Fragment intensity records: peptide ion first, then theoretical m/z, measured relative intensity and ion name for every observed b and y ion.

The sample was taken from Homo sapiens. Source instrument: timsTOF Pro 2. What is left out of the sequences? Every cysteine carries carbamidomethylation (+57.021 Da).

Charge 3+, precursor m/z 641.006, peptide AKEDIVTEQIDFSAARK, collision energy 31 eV
266.66 17 y5++
303.21 3 y2
329.18 38 b3
340.20 40 y6++
374.25 24 y3
379.21 32 b7++
444.21 53 b4
445.29 32 y4
454.25 26 y8++
507.76 30 b9++
518.28 26 y9++
532.32 100 y5
557.29 14 b5
582.80 35 y10++
621.81 20 b11++
633.33 23 y11++
656.36 34 b6
679.39 66 y6
682.86 24 y12++
739.40 33 y13++
757.41 23 b7
774.38 18 b14++
794.42 81 y7
796.92 40 y14++
861.44 43 y15++
886.45 14 b8
907.50 38 y8
925.49 26 y16++
1014.51 31 b9
1035.56 18 y9
1127.59 7 b10
1164.60 39 y10
1242.62 6 b11
1265.65 13 y11
1364.72 15 y12

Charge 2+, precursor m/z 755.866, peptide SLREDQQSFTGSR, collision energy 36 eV
486.27 100 b4
567.29 46 y5
601.29 99 b5
654.32 30 y6
729.35 59 b6
782.38 89 y7
857.41 72 b7
910.44 56 y8
944.44 23 b8
1091.51 90 b9
1154.51 64 y10
1192.56 42 b10

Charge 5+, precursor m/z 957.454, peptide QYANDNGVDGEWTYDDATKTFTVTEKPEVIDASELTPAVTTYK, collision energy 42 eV
292.13 67 b2
310.18 47 y2
363.17 33 b3
390.22 100 y7++
440.74 56 y8++
477.21 28 b4
512.27 25 y4
592.24 37 b5
611.34 36 y5
682.38 4 y6
779.43 94 y7
880.48 61 y8
917.48 29 y17++
993.56 23 y9
1072.45 18 b19++
1096.57 51 y20++
1122.60 10 y10
1209.64 59 y11

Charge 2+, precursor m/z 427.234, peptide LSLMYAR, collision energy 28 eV
246.16 9 y2
409.22 38 y3
540.26 65 y4
653.34 55 y5
740.38 100 y6

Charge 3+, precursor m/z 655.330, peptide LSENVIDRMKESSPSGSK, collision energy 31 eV
201.12 34 b2
444.21 24 b4
475.25 11 y5
543.28 48 b5
562.28 28 y6
649.32 20 y7
654.81 32 y12++
656.36 24 b6
658.34 31 b11++
711.36 100 y13++
760.89 22 y14++
778.36 25 y8
817.91 25 y15++
882.43 27 y16++
906.45 19 y9
925.95 31 y17++
927.49 21 b8
1058.53 9 b9

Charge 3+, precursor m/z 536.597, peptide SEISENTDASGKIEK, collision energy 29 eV
217.08 59 b2
276.16 29 y2
330.17 18 b3
366.72 40 y7++
389.24 30 y3
417.20 32 b4
517.33 29 y4
531.77 34 y10++
574.36 74 y5
596.30 45 y11++
639.81 96 y12++
661.39 57 y6
696.35 56 y13++
731.34 66 b14++
732.43 100 y7
847.45 80 y8
876.36 19 b8
948.50 41 y9
1062.54 17 y10
1191.59 24 y11
1278.62 33 y12

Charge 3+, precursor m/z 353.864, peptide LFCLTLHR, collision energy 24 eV
320.20 48 y5++
425.26 17 y3
526.31 100 y4
639.39 60 y5
799.42 51 y6

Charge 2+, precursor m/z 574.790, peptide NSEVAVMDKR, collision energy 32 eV
303.21 16 y2
331.12 26 b3
418.24 7 y3
430.19 17 b4
501.23 25 b5
549.28 62 y4
600.30 29 b6
648.35 100 y5
719.39 74 y6
731.34 18 b7
818.46 37 y7
947.50 12 y8

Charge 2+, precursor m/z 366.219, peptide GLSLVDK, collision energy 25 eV
258.14 19 b3
262.14 54 y2
361.21 47 y3
474.29 35 y4
561.32 100 y5
674.41 13 y6

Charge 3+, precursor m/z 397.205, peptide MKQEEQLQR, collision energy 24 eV
303.18 55 y2
388.20 32 b3
416.26 62 y3
517.24 55 b4
544.32 46 y4
646.29 27 b5
673.36 100 y5
774.35 17 b6
802.41 46 y6
930.46 35 y7

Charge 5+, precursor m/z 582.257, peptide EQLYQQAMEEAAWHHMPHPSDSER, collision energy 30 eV
371.19 47 b3
391.19 40 y3
414.19 65 y7++
462.71 100 y8++
506.22 25 y4
534.26 76 b4
593.25 44 y5
596.76 35 y10++
662.31 31 b5
665.29 50 y11++
690.31 77 y6
758.33 30 y12++
790.37 31 b6
793.85 46 y13++
827.36 29 y7
829.37 56 y14++
861.41 5 b7
893.89 40 y15++
924.42 22 y8
958.41 5 y16++
1055.46 34 y9
1192.52 25 y10

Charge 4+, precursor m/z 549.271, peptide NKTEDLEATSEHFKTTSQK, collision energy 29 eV
344.19 35 b3
473.24 30 b4
488.76 86 y8++
545.26 26 b10++
564.30 40 y5
588.26 74 b5
596.80 47 y10++
647.33 100 y11++
682.84 39 y12++
692.39 24 y6
701.35 51 b6
839.46 35 y7
861.42 26 y15++
976.52 40 y8

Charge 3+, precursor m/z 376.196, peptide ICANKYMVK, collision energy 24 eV
377.22 52 y3
427.23 55 y7++
459.20 100 b4
507.25 49 y8++
540.29 74 y4
668.38 32 y5
750.36 34 b6
782.42 19 y6
853.46 52 y7